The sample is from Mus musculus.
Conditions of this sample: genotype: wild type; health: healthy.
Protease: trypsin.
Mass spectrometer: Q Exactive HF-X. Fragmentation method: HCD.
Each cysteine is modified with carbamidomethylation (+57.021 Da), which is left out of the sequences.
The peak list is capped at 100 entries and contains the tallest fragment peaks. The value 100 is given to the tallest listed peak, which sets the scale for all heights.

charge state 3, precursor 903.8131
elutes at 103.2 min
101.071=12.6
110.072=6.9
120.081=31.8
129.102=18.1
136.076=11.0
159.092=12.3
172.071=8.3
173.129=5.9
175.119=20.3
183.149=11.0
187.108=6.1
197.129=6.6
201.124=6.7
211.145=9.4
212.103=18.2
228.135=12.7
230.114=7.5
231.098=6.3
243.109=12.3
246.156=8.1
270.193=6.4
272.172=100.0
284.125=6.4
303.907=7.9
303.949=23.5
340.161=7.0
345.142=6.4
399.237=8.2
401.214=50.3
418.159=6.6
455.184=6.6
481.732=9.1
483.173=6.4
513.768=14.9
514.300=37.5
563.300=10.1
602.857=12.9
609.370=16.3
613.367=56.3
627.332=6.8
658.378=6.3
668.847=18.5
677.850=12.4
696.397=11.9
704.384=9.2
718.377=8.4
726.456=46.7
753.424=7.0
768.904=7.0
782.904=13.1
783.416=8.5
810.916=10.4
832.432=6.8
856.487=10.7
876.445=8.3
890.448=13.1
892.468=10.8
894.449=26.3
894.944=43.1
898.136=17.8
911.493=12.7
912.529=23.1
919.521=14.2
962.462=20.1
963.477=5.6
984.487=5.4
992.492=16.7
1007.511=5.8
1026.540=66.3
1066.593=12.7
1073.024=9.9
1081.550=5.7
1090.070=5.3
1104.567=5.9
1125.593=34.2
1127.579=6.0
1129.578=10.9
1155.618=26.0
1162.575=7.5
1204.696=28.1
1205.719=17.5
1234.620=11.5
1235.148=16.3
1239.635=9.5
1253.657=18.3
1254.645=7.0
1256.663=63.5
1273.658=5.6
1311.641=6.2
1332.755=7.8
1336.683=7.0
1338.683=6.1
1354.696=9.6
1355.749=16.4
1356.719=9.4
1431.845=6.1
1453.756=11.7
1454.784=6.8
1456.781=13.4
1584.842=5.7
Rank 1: LREPLSSQDVQTVTENWLVLEPR
Assignment confidence: 0.99
Modifications: none | Calculated mass: 2708.4133 Da | Precursor mass error: +1.5 ppm | Matched intensity: 57% | Bond coverage: 18 of 22 | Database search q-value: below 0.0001 | From protein: Coiled-coil and C2 domain-containing protein 1B (Cc2d1b, Q8BRN9) | Location: 824-846 | Neutral mass: 2708.417 Da | Residues the ladder does not order: L1-R2, P4-L5, S7-Q8, E15-N16
Annotated peaks:
mz,ion
175.119,y1
272.172,y2
401.214,y3
514.300,y4
613.367,y5
726.456,y6
912.529,y7
1155.618,y9
1256.663,y10
1355.749,y11
1456.781,y12
1584.842,y13
1007.511,y17(2+)
270.193,b2
399.237,b3
609.370,b5
696.397,b6
911.493,b8
513.768,b9(2+)
1125.593,b10
563.300,b10(2+)
1253.657,b11
627.332,b11(2+)
1354.696,b12
677.850,b12(2+)
1453.756,b13
992.492,b17(2+)
1239.635,y10-NH3
1336.683,b12-H2O
668.847,b12-H2O(2+)
718.377,b13-H2O(2+)
768.904,b14-H2O(2+)
890.448,b16-H2O(2+)
1090.070,b19-NH3(2+)
898.136,precursor-NH3(3+)
173.129,int LS-CO
183.149,int PL-CO
201.124,int LS
211.145,int PL
212.103,int QT-H2O
228.135,int VQ
230.114,int QT
231.098,int TE
345.142,int TEN
418.159,int SSQD
101.071,imm(Q)
159.092,imm(W)